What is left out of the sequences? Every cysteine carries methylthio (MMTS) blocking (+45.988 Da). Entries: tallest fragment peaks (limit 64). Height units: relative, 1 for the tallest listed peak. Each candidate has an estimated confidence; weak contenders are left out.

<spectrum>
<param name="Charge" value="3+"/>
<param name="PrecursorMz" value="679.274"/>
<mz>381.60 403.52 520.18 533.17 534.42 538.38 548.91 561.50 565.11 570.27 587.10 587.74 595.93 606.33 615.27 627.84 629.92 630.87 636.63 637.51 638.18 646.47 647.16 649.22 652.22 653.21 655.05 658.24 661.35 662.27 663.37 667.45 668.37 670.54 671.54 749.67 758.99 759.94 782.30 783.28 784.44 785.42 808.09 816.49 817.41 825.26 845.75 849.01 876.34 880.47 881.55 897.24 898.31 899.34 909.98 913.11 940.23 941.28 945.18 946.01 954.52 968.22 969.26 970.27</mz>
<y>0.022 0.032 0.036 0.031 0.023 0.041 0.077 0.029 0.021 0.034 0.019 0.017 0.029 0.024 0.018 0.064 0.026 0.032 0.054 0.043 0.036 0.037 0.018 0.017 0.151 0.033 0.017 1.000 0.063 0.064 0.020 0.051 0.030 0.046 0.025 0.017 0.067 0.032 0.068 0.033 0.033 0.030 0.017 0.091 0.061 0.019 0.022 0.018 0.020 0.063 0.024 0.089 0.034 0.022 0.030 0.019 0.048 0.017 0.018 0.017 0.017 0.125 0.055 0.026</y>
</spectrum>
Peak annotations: y7 (782.30); y8 (897.24); y9 (968.22); y15++ (816.49); b4 (520.18); b8 (940.23); y7 M+1 (783.28); y8 M+1 (898.31); b8 M+1 (941.28); y9 M+1 (969.26)
Sequence: M[Oxidation]EKDSAM[Oxidation]DKADTCEGQAK
Confidence: 0.99
Modifications: oxidation on M1 and oxidation on M7
Calculated mass: 2034.8003 Da
Intensity explained: 18%
Bond coverage: 6 of 17
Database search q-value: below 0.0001
Residues whose order the peaks leave open: M1-K3, S5-D8, T12-K18

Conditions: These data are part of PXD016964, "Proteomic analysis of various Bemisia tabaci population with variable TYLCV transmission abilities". The sample is from Bemisia tabaci. Conditions of this sample: material: whole adult insects; medium: cotton seedlings. Enzymatic digestion was performed using trypsin. The measurements were made on LTQ Orbitrap Velos. The fragment scans are low resolution (about ±0.5 m/z).